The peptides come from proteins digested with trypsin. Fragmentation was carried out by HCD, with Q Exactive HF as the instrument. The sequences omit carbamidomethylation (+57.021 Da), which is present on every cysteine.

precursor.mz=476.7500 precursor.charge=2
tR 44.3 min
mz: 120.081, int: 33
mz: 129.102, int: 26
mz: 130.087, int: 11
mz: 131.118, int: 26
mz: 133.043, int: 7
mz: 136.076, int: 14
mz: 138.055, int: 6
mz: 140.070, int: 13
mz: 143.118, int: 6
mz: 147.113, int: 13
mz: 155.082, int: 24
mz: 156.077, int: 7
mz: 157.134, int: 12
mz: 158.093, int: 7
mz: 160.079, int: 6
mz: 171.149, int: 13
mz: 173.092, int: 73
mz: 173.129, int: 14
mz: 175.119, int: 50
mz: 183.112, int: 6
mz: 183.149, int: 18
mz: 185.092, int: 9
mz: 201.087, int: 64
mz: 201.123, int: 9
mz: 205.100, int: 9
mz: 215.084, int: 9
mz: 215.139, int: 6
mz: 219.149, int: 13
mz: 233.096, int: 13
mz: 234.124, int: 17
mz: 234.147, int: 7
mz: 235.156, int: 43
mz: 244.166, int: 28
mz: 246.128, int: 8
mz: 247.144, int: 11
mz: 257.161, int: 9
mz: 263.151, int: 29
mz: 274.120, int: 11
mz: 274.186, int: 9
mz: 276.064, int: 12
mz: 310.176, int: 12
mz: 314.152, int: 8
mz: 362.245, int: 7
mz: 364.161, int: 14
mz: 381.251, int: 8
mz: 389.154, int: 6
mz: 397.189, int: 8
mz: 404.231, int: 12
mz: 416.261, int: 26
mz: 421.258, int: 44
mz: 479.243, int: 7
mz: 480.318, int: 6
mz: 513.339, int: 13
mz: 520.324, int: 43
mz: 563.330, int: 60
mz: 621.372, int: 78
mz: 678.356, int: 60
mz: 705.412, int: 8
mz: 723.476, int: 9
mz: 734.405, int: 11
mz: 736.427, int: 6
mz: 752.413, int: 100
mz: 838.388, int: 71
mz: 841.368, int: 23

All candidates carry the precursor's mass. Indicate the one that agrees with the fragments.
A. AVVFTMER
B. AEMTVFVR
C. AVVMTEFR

Answer: B
Totals of matched b and y ions: 1 for A, 7 for B and 1 for C.

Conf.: very high
Matched peaks: 175.119 = y1, 274.186 = y2, 421.258 = y3, 520.324 = y4, 621.372 = y5, 752.413 = y6, 201.087 = b2, 158.093 = y1-NH3, 257.161 = y2-NH3, 404.231 = y3-NH3, 734.405 = y6-H2O, 173.092 = a2, 120.081 = Imm-F